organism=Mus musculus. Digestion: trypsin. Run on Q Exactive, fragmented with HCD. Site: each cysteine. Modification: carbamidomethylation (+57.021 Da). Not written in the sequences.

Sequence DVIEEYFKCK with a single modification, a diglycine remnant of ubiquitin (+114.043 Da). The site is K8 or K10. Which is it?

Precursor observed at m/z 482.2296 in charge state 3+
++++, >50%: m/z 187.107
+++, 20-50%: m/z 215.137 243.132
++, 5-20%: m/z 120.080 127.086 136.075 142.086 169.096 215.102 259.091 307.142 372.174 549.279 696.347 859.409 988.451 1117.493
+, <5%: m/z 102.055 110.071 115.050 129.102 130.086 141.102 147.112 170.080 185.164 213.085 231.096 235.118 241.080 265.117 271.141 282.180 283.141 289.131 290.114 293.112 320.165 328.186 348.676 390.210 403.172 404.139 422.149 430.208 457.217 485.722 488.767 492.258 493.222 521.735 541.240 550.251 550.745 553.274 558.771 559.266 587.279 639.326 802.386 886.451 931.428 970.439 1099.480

Judged by y1 at 147.112 and y2 at 307.142, the fit is to K8 and not to K10. The site is K8: DVIEEYFK[GG]CK.

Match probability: 0.99
Matched peaks:
147.112,y1
307.142,y2
549.279,y3
696.347,y4
348.676,y4++
859.409,y5
430.208,y5++
988.451,y6
1117.493,y7
215.102,b2
328.186,b3
129.102,y1-H2O
130.086,y1-NH3
289.131,y2-H2O
290.114,y2-NH3
970.439,y6-H2O
485.722,y6-H2O++
1099.480,y7-H2O
550.251,y7-H2O++
187.107,a2
215.137,int(IE-CO)
231.096,int(EE-CO)
241.080,int(EE-H2O)
243.132,int(IE)
259.091,int(EE)
265.117,int(EY-CO)
293.112,int(EY)
372.174,int(IEE)
390.210,int(FK[GG])
403.172,int(K[GG]C)
553.274,int(YFK[GG])
102.055,Imm-E
120.080,Imm-F
136.075,Imm-Y